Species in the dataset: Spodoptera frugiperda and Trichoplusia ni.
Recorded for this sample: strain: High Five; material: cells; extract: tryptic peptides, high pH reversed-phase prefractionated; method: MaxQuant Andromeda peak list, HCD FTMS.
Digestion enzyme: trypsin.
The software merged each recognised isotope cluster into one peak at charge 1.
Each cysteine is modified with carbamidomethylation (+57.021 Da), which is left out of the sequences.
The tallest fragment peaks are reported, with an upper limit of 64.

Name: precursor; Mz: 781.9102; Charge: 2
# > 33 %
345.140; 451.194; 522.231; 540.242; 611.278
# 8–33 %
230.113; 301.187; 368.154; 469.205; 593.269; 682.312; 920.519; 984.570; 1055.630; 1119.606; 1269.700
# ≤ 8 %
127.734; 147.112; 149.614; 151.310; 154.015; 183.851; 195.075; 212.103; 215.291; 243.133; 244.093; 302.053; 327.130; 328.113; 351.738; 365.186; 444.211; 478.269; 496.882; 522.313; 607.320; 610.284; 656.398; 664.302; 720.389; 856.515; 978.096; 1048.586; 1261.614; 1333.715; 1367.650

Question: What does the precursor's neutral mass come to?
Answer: Neutral mass = 2 × (m/z − 1.00728) = 1561.806 Da.

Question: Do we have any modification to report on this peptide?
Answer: Yes, the peptide has oxidation on M13.

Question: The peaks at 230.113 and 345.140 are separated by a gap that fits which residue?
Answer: Gap of 115.027 observed, consistent with residue mass 115.027 for aspartate (D).

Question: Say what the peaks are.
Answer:
  147.112 y1 +K
  365.186 y3 +AM[Oxidation]
  478.269 y4 +I
  607.320 y5 +E
  720.389 y6 +L
  920.519 y8 +TV
  1048.586 y9 +Q
  1119.606 y10 +A
  1333.715 y12 +DV
  230.113 b2 +TQ
  345.140 b3 +D
  444.211 b4 +V
  301.187 y3-CH4SO
  656.398 y6-CH4SO
  856.515 y8-CH4SO
  984.570 y9-CH4SO
  1269.700 y12-CH4SO
  212.103 b2-H2O
  327.130 b3-H2O
  328.113 b3-NH3

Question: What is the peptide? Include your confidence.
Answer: TQDVAQTVLEIAM[Oxidation]K
ID confidence: firm

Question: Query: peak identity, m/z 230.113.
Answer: m/z 230.113: b2, the first 2 residues (TQ), charge 1+.

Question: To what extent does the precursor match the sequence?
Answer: The error is +2.4 ppm relative to the theoretical m/z of 781.9084.